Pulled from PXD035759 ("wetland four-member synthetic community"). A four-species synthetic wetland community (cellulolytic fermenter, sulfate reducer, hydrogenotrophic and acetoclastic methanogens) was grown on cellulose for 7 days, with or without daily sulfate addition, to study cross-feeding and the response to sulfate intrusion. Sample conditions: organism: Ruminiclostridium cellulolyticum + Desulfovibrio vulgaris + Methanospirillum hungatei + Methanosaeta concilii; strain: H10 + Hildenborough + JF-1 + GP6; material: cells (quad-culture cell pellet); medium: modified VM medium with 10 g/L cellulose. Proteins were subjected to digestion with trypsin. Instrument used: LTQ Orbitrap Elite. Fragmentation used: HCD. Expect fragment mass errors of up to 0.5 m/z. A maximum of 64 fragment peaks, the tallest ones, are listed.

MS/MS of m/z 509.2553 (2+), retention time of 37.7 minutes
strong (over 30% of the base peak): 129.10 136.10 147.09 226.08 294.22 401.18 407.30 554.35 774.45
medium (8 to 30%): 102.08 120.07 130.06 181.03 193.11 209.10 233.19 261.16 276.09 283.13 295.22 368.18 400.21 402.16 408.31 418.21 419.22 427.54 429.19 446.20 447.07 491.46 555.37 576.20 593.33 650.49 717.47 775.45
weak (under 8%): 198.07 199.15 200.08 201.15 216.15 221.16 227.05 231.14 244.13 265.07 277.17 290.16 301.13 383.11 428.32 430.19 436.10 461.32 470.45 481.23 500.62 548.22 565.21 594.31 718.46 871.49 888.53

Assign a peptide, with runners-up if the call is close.
ENGYFIFK 99%

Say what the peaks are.
102.08  a(1)
120.07  F immonium
129.10  y(1)-H2O
136.10  Y immonium
147.09  y(1)
216.15  a(2)
226.08  b(2)-H2O
244.13  b(2)
283.13  b(3)-H2O
294.22  y(2)
301.13  b(3)
407.30  y(3)
408.31  y(3) iso1
446.20  b(4)-H2O
554.35  y(4)
555.37  y(4) iso1
593.33  b(5)-H2O
717.47  y(5)
718.46  y(5) iso1
774.45  y(6)
775.45  y(6) iso1
888.53  y(7)

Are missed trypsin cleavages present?
No, none.

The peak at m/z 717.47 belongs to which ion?
The identity of the m/z 717.47 peak is y(5): the last 5 residues (YFIFK), charge 1+.